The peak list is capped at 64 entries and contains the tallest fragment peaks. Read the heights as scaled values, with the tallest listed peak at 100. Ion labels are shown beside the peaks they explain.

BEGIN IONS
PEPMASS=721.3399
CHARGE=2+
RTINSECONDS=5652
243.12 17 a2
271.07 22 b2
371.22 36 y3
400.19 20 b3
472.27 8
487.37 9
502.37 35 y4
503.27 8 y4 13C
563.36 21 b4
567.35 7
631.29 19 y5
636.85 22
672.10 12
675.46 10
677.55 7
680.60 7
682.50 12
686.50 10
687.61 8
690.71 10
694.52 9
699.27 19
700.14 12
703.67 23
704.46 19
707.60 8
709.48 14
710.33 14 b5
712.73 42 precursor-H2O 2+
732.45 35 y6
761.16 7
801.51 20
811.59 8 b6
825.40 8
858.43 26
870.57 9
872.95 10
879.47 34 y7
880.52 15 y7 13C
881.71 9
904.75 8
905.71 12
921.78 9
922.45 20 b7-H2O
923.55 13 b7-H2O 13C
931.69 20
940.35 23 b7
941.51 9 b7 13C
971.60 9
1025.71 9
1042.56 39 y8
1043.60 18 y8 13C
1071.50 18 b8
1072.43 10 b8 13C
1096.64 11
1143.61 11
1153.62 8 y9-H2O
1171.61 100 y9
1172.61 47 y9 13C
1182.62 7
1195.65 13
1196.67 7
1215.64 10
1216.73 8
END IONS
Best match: [Carbamidomethyl]-NVEYFTEMPVR
Probability: 0.75
Lower-ranked matches: none in contention
Observed mass: 1440.665 Da

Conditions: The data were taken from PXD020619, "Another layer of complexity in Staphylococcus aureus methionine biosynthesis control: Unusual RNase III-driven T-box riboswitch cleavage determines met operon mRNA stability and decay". Source species: Staphylococcus aureus subsp. aureus str. Newman. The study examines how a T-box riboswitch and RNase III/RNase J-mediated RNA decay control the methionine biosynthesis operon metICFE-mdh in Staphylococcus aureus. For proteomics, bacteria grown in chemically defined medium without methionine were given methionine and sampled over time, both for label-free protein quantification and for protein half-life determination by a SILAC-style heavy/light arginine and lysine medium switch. Recorded for this sample: strain: Newman; material: cells; medium: chemically defined medium without methionine; treatment: methionine addition after methionine deprivation; dose: 10 mM methionine; time: 240 min after methionine addition; method: Orbitrap Elite, label-free. Protein cleavage by trypsin. Spectra were acquired by CID fragmentation. Fragment m/z values are accurate only to about 0.5.